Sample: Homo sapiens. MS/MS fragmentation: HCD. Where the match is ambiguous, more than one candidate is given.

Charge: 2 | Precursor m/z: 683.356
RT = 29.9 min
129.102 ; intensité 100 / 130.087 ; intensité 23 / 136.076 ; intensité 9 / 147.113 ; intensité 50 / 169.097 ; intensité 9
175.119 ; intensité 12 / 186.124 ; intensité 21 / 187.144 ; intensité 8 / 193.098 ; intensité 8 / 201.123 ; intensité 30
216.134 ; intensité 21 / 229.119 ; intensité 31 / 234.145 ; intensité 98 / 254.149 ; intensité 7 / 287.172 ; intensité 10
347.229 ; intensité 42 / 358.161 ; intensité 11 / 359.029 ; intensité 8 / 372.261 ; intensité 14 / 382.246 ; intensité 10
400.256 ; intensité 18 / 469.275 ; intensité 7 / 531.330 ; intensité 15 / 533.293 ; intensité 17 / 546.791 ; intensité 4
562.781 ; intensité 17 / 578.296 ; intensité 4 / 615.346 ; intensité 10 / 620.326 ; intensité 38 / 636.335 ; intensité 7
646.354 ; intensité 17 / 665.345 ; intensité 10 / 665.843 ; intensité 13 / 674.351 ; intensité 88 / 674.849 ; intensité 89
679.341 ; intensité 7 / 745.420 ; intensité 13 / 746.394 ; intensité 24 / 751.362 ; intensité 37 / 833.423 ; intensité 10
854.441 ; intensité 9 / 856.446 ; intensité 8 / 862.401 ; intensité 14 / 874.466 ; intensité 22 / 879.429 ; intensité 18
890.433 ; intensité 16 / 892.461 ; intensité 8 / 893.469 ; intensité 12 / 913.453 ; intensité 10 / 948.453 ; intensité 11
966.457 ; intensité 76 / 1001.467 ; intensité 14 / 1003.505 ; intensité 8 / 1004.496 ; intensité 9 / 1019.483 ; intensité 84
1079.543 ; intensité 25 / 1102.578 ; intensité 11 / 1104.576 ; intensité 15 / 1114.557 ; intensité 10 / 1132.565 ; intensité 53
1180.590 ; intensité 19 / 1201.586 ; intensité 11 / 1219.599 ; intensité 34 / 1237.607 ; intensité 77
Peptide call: KGTLSQMSGELSK, 99%
Mods: none; Chemical formula: C56H100N16O21S; Calculated mass: 1364.6970 Da; Matched intensity: 81%; Backbone bonds with an ion: 12 of 12; Species: Homo sapiens
Peak labels: 129.102 (y(1)-18); 130.087 (y(1)-17); 147.113 (y(1)); 169.097 (b(2)-17); 186.124 (b(2)); 201.123 (internal LS); 216.134 (y(2)-18); 234.145 (y(2)); 287.172 (b(3)); 347.229 (y(3)); 372.261 (a(4)); 382.246 (b(4)-18); 400.256 (b(4)); 469.275 (b(5)-18); 533.293 (y(5)); 615.346 (b(6)); 620.326 (y(6)); 674.351 (prec-18^2); 674.849 (prec-17^2); 746.394 (b(7)); 751.362 (y(7)); 833.423 (b(8)); 862.401 (y(8)-17); 879.429 (y(8)); 890.433 (b(9)); 948.453 (y(9)-18); 966.457 (y(9)); 1001.467 (b(10)-18); 1019.483 (b(10)); 1079.543 (y(10)); 1104.576 (a(11)); 1114.557 (b(11)-18); 1132.565 (b(11)); 1180.590 (y(11)); 1201.586 (b(12)-18); 1219.599 (b(12)); 1237.607 (y(12))